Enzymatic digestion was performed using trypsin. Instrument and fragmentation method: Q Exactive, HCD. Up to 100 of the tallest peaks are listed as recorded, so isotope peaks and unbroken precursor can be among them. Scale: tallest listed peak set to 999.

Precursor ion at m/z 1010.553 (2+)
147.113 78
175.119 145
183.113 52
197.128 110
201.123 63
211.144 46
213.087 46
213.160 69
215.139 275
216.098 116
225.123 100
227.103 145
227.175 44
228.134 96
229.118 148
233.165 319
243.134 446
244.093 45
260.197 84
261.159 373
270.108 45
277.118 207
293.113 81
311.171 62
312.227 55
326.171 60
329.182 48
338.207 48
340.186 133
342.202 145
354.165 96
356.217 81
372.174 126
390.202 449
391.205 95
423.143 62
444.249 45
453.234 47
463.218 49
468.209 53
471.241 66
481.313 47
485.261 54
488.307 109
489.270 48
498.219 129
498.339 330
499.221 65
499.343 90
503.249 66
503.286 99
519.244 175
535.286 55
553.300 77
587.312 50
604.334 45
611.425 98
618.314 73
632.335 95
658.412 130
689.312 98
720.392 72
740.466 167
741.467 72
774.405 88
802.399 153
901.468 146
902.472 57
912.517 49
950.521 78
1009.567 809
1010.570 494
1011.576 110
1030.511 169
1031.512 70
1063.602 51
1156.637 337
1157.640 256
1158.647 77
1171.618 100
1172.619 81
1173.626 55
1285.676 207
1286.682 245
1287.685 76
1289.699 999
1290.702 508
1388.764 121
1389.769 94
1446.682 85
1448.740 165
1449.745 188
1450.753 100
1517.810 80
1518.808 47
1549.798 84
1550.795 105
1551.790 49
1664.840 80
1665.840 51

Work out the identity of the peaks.
147.113: y1
233.165: a2
260.197: y2
261.159: b2
326.171: internal EVP
340.186: internal PEI
342.202: internal LEV
354.165: internal ELE-H2O
372.174: internal ELE
390.202: b3
391.205: b3 iso1
463.218: internal IYEG
471.241: internal ELEV
488.307: y4
503.249: internal PEIY
503.286: b4
519.244: internal FELE
658.412: y6
689.312: internal PEIYEG
950.521: y8
1063.602: y9
1289.699: y11
1290.702: y11 iso1
1388.764: y12
1389.769: y12 iso1
1517.810: y13
1518.808: y13 iso1

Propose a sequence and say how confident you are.
LFELEVPEIYEGIVEIK (very high, 99%)
Likely co-fragmented peptide: ELLNTYEFPGDEIPIIR [z=2] - y1 175.119, b2 243.134, b3 356.217, y4 498.339, y5 611.425, y6 740.466, y8 912.517, y9 1009.567, y10 1156.637, y11 1285.676, y12 1448.740, y13 1549.798